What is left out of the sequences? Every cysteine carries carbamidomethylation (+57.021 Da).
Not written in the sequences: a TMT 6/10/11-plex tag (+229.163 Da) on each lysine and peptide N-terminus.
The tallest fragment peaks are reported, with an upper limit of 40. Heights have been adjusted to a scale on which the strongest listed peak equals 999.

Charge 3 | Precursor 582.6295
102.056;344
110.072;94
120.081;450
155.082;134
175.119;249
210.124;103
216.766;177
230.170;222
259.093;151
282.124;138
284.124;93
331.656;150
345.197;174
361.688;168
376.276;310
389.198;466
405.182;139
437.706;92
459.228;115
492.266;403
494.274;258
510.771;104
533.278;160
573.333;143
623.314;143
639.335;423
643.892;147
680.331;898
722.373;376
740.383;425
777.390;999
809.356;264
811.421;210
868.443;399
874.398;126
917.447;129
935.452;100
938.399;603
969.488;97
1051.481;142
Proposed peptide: DFFTAGTPGETAFR
Confidence: 99%
Mods: only the fixed ones
Mass error: +2.5 ppm
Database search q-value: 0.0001
Protein match: Dynamin-like GTPase OPA1, mitochondrial (Opa1, Q2TA68)
Protein positions: 181-194
Species: Rattus norvegicus
Order not shown by the fragments: T11-F13
Peaks accounted for:
* 102.06 = imm(E)
* 120.08 = imm(F)
* 155.08 = internal-PG
* 175.12 = y1
* 230.17 = intact tag
* 284.12 = internal-PGE
* 345.20 = b1
* 389.20 = y7^2
* 459.23 = y9-18^2
* 492.27 = b2
* 494.27 = y4
* 623.31 = y5
* 639.34 = b3
* 680.33 = y6
* 722.37 = b4-18
* 740.38 = b4
* 777.39 = y7
* 811.42 = b5
* 868.44 = b6
* 917.45 = y9-18
* 935.45 = y9
* 969.49 = b7

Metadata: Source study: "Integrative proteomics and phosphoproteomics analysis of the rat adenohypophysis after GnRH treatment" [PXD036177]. Sample organism: Rattus norvegicus. Conditions of this sample: material: adenohypophysis; multiplexed conditions: negative control and GnRH (gonadorelin) treated. The protein sample was treated with trypsin for digestion. Acquisition details: instrument Q Exactive HF, fragmentation HCD.